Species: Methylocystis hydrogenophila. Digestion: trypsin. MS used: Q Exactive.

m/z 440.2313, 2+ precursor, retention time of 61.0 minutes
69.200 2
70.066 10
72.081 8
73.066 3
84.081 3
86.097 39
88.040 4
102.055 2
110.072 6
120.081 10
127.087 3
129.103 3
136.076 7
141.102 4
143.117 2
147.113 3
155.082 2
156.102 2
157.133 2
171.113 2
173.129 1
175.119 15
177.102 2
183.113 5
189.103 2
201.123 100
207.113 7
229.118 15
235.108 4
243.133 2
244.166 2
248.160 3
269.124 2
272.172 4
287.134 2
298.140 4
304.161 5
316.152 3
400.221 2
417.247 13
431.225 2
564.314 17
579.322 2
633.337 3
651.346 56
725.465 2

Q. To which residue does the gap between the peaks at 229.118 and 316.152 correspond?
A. Gap 87.034: serine (S), residue mass 87.032.

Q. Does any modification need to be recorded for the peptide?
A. None.

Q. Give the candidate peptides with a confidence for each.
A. DLSFIER, 98%

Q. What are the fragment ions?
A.
immonium L/I 86.097
a1 88.040
immonium E 102.055
immonium F 120.081
y1 175.119
a2 201.123
int(SF-CO) 207.113
b2 229.118
int(SF) 235.108
int(IE) 243.133
y2-NH3 287.134
b3-H2O 298.140
y2 304.161
b3 316.152
y3-NH3 400.221
y3 417.247
precursor-H2O^2+ 431.225
y4 564.314
y5-H2O 633.337
y5 651.346

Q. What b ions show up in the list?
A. b2 and b3.

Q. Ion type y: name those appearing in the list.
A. y1, y2, y3, y4 and y5.

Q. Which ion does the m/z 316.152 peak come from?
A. The signal at m/z 316.152 corresponds to b3, namely the first 3 residues (DLS), charge 1+.